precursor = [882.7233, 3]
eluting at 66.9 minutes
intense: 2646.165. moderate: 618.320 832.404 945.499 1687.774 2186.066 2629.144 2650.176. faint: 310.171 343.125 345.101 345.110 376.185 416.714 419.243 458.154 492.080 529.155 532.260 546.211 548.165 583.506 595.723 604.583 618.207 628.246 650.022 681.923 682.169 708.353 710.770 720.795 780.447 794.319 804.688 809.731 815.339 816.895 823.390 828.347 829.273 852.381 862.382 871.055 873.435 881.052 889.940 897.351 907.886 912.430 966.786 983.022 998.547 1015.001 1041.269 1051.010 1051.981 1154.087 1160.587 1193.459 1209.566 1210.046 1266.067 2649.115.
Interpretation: N(deam)NDDSASYKEWQDFLDVAEKDR - 0.80; or NN(deam)DDSASYKEWQDFLDVAEKDR - 0.10
Species: Chlamydomonas reinhardtii
Assigned peaks (top candidate): y5 at 618.320, y7 at 832.404, y7++ at 416.714, y8 at 945.499, y14++ at 889.940, y16++ at 1015.001, y21++ at 1266.067, b3 at 345.101, b6 at 618.207, b15++ at 907.886, y13-H2O++ at 816.895, b5-H2O at 529.155, precursor at 2646.165

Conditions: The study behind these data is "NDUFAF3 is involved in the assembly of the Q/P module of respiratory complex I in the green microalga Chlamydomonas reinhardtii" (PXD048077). Biological source: Chlamydomonas reinhardtii. Conditions of this sample: material: purified mitochondria; extract: immunoprecipitation eluate. The proteins were cleaved with trypsin. The mass spectrometer used for acquisition was Q Exactive.